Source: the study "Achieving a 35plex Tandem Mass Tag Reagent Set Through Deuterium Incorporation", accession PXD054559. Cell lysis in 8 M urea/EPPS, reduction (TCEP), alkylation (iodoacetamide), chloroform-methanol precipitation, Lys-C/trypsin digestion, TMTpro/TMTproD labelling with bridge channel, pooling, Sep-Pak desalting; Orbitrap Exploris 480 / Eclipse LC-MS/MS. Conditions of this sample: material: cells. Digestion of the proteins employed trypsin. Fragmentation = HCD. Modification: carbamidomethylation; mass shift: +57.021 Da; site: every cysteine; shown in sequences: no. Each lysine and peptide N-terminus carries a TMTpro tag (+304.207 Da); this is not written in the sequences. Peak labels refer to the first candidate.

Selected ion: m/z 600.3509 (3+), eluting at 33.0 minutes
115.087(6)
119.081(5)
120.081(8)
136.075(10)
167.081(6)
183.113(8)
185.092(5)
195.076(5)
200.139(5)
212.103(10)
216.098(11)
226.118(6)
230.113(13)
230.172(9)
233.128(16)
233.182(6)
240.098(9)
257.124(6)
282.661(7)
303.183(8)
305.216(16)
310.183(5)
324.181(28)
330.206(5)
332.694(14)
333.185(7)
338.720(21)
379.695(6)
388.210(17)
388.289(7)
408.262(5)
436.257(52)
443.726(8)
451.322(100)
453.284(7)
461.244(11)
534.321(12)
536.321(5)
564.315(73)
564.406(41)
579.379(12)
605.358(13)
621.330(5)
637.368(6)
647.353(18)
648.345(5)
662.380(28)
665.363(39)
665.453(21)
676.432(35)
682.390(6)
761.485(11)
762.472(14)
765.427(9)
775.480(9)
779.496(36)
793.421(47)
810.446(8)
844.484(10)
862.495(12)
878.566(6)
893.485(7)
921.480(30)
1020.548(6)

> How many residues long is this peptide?
10 residues in total.

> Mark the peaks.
{"QT-H2O internal": 212.103, "NT internal": 216.098, "QT internal": 230.113, "QQ internal": 257.124, "whole tag": 305.216, "a1+": 408.262, "b1+": 436.257, "y1+": 451.322, "a2+": 536.321, "b2+": 564.315, "y2+": 564.406, "a3+": 637.368, "b3-H2O+": 647.353, "b3+": 665.363, "y3+": 665.453, "y4-H2O+": 761.485, "y4-NH3+": 762.472, "a4+": 765.427, "y4+": 779.496, "b4+": 793.421, "y5+": 878.566, "a5+": 893.485, "b5+": 921.480, "b6+": 1020.548}

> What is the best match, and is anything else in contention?
* MQTQQVNTLK [high]

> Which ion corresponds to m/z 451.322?
The annotation at m/z 451.322 is y1+, which stands for the last residue (K), charge 1+.

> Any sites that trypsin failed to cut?
None were missed.

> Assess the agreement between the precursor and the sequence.
Taking 600.3495 as the calculated m/z, the error equals +2.3 ppm.

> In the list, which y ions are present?
y1, y2, y3, y4 and y5.